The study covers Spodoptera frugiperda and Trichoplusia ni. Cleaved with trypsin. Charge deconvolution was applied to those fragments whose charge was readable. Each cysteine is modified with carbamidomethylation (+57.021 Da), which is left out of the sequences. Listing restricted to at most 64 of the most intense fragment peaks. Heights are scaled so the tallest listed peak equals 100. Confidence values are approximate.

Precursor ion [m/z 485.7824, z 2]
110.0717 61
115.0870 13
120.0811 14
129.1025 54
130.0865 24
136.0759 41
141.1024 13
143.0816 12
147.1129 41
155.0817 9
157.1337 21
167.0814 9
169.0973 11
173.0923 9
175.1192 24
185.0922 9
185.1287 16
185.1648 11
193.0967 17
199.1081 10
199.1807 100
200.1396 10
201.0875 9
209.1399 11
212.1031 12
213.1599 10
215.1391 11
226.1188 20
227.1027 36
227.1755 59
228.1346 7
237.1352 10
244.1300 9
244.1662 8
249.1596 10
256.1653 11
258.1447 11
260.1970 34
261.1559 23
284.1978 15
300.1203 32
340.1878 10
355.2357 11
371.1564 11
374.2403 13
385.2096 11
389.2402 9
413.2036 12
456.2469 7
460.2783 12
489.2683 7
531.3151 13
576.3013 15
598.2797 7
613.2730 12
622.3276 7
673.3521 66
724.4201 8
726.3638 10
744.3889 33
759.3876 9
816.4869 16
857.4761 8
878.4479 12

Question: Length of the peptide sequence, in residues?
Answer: Residues: 9.

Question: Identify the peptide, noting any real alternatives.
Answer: ILAPSDLNK
Confidence: 99%

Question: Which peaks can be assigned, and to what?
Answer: y1-H2O at 129.1025, y1-NH3 at 130.0865, y1 at 147.1129, a2 at 199.1807, b2 at 227.1755, y2-NH3 at 244.1300, y2 at 261.1559, internal-PSD at 300.1203, internal-APSD at 371.1564, y3 at 374.2403, internal-PSDL at 413.2036, y4 at 489.2683, y5 at 576.3013, y6 at 673.3521, y7 at 744.3889, y8 at 857.4761

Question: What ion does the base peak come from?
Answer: m/z 199.1807 is due to a2, that is, the first 2 residues (IL), charge 1+, minus CO.